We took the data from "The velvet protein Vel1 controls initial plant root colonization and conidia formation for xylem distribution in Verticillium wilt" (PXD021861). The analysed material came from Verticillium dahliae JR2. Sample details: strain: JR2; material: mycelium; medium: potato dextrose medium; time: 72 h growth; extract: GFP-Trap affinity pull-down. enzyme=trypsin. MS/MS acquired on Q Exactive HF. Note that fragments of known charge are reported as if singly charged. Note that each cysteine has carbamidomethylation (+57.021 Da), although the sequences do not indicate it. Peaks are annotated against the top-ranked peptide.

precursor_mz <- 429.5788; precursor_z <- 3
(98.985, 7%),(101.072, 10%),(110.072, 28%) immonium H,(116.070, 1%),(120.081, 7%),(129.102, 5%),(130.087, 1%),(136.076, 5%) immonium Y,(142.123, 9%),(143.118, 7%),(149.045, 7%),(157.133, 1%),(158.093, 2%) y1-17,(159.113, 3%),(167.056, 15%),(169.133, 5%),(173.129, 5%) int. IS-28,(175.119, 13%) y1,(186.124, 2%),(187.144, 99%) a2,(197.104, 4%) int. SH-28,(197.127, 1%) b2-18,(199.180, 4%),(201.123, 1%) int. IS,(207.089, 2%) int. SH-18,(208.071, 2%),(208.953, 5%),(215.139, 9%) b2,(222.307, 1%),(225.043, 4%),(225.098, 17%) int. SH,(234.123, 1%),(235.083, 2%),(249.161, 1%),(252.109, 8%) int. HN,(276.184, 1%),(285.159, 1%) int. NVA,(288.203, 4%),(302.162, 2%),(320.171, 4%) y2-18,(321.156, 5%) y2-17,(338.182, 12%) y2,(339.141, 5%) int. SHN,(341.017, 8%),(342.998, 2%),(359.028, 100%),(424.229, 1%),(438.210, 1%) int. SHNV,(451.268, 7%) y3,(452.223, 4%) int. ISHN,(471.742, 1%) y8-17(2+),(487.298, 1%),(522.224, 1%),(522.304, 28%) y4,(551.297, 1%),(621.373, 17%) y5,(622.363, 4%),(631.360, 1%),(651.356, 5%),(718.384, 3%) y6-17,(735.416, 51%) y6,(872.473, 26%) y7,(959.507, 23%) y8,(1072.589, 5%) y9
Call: TIISHNVAIYR (confident)
Modifications: none; Chemical formula: C58H95N17O16; Theoretical neutral mass: 1285.7143 Da; Precursor mass error: +0.2 ppm; Matched intensity: 63%; Cleavages seen: 9 of 10; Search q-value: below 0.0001; Residues whose order the peaks leave open: T1-I2